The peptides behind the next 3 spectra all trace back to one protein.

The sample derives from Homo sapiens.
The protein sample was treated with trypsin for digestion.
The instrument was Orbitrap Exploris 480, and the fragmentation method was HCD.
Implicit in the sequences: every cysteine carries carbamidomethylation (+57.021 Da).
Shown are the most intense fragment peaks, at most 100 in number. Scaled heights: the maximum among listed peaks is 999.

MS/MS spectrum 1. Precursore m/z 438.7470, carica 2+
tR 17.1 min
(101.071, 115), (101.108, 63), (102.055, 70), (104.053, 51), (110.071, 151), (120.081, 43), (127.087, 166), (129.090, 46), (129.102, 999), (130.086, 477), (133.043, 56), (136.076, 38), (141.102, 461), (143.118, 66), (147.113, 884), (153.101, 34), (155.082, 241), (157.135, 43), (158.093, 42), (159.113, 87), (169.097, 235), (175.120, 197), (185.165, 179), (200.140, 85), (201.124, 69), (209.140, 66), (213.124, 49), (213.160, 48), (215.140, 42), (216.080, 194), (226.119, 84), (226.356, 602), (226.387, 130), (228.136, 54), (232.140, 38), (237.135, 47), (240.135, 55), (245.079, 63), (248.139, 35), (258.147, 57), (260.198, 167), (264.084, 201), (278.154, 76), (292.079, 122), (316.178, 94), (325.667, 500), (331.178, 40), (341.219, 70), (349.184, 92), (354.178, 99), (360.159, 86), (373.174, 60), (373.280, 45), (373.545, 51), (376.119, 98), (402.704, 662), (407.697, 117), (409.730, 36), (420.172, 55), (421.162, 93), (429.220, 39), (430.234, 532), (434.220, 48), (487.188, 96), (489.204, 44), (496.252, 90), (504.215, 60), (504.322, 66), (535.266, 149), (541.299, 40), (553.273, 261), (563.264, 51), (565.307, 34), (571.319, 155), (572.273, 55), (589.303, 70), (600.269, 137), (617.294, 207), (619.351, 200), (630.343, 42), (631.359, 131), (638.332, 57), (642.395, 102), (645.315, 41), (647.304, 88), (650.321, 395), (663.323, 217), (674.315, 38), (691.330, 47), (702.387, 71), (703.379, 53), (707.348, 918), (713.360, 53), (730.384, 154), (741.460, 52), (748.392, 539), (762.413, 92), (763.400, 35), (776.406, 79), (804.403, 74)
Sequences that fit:
  KEDMLLK (prob. 99%)
Fragment matches:
101.108: a1
102.055: immonium E
104.053: immonium M
129.102: y1-H2O
130.086: y1-NH3
147.113: y1
240.135: b2-H2O
258.147: b2
260.198: y2
360.159: int DML
373.174: b3
373.280: y3
376.119: int EDM
430.234: precursor-NH3(2+)
487.188: b4-NH3
489.204: int EDML
504.215: b4
504.322: y4
589.303: a5
600.269: b5-NH3
617.294: b5
619.351: y5
702.387: a6
713.360: b6-NH3
730.384: b6
748.392: y6
Probable second peptide in the scan: APGPGFSSR, charge 2, m/z 438.22; its peaks: b2 169.097, y1 175.120, b3 226.119, y3 349.184, y4 496.252, y5 553.273, y7 707.348, y8 804.403

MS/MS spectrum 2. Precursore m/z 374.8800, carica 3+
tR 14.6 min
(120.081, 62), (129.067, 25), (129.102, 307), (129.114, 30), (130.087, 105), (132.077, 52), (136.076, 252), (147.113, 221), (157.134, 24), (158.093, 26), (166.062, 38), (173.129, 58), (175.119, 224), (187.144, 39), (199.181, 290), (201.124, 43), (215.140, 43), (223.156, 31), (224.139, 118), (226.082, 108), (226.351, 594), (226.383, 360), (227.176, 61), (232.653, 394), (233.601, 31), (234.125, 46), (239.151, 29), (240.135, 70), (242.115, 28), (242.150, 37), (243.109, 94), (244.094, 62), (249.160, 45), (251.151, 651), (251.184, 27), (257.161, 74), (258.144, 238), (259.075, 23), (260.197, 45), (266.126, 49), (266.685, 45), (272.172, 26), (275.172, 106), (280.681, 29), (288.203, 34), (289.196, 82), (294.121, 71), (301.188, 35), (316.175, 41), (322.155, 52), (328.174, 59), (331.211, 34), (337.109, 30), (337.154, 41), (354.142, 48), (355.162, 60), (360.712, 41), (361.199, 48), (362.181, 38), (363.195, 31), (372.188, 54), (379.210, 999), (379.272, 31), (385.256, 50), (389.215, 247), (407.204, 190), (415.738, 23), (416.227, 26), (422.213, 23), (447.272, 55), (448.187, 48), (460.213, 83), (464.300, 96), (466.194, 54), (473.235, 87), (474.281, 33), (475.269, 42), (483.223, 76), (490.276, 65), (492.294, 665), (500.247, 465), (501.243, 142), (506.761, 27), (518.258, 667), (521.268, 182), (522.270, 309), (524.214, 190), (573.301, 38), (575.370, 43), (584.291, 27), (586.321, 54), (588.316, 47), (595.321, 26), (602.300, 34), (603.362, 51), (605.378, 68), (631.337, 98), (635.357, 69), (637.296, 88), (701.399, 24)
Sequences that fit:
  LHQLLENQK (prob. 99%)
Fragment matches:
129.102: y1-H2O
130.087: y1-NH3
147.113: y1
199.181: int LL-CO
223.156: a2
226.082: int EN-H2O
227.176: int LL
242.150: int QL
243.109: int NQ
244.094: int EN
251.151: b2
257.161: y2-H2O
258.144: y2-NH3
266.126: int HQ
275.172: y2
316.175: y5(2+)
361.199: b3-H2O
362.181: b3-NH3
372.188: y3-NH3
379.210: b3
389.215: y3
416.227: b7-NH3(2+)
464.300: a4
474.281: b4-H2O
475.269: b4-NH3
492.294: b4
500.247: y4-H2O
518.258: y4
605.378: b5
631.337: y5

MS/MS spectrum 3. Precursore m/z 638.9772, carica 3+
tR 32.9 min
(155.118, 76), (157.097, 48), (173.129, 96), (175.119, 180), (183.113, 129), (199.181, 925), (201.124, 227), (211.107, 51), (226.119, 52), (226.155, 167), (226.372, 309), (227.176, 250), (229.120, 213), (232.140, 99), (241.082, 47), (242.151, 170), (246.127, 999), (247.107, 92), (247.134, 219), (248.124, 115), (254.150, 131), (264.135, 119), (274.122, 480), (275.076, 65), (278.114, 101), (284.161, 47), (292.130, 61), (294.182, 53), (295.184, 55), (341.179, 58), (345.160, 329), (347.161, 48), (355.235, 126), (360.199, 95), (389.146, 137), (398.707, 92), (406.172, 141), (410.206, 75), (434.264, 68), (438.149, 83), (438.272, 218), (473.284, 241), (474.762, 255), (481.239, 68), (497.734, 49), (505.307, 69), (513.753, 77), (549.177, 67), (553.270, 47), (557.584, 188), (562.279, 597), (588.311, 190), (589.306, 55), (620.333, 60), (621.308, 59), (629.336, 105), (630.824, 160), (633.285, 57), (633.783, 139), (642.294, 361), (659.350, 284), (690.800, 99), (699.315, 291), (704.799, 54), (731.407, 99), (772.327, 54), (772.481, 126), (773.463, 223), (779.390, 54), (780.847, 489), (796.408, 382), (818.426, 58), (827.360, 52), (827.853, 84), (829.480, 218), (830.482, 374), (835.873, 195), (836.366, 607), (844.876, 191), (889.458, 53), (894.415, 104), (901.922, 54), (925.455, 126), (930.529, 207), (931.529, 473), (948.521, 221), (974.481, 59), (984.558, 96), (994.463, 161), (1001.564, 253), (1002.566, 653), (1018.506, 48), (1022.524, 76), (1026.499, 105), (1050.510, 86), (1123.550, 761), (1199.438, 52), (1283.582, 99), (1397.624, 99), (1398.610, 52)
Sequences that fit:
  LLQYNCPTEHADLQGR (prob. 99%)
Fragment matches:
175.119: y1
199.181: a2
201.124: int DL-CO
227.176: b2
229.120: int DL
232.140: y2
242.151: int LQ
264.135: int QY-CO
278.114: int YN
292.130: int QY
355.235: b3
360.199: y3
398.707: y7(2+)
406.172: int QYN
473.284: y4
513.753: y9(2+)
553.270: y10-H2O(2+)
562.279: y10(2+)
588.311: y5
633.285: y11-H2O(2+)
633.783: y11-NH3(2+)
642.294: y11(2+)
659.350: y6
690.800: y12-NH3(2+)
699.315: y12(2+)
772.327: y13-NH3(2+)
780.847: y13(2+)
796.408: y7
835.873: y14-H2O(2+)
836.366: y14-NH3(2+)
844.876: y14(2+)
925.455: y8
1026.499: y9
1123.550: y10
1283.582: y11
1397.624: y12
Probable second peptide in the scan: CLATGPGIASTVK, charge 2, m/z 637.84; its peaks: b2 274.122, b3 345.160, y4 434.264, y9 829.480, y10 930.529, y11 1001.564

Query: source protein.
Uveal autoantigen with coiled-coil domains and ankyrin repeats (UACA, Q9BZF9).

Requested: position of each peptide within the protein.
LLQYNCPTEHADLQGR (120-135), KEDMLLK (391-397), LHQLLENQK (1152-1160).

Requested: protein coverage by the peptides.
Coverage by residue: 32 of 1416 (2%).